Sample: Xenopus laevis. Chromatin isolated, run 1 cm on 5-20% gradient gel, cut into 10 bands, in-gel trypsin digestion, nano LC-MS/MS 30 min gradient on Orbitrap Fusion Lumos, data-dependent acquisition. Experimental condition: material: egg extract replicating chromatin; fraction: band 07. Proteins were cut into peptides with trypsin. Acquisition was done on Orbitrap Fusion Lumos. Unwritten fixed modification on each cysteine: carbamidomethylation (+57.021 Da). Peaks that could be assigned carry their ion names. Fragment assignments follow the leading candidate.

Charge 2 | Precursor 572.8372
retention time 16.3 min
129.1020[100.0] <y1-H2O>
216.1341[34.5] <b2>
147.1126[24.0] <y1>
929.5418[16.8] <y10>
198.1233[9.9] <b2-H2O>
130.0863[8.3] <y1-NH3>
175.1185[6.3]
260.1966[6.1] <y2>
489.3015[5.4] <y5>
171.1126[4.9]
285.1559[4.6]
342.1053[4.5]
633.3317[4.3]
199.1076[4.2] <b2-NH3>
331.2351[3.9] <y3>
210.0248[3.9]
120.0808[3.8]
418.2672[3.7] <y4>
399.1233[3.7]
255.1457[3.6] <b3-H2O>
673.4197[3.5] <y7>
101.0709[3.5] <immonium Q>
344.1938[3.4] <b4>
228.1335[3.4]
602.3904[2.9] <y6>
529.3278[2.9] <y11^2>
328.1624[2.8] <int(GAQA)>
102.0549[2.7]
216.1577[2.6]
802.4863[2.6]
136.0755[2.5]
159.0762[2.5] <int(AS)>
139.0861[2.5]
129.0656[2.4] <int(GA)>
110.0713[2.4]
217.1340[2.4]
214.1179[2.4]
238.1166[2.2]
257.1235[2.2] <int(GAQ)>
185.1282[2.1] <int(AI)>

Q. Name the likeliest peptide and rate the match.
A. SKGAQAIASALK
Confidence: 99%

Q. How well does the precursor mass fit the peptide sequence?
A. The calculated value is m/z 572.8379, and the resulting error is -1.2 ppm.

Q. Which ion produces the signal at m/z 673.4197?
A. m/z 673.4197 represents y7, namely the last 7 residues (AIASALK), charge 1+.

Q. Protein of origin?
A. Ran GTPase-activating protein 1 (rangap1, O13066), residues 278 to 289; the same sequence is also encoded elsewhere (other genes: 3).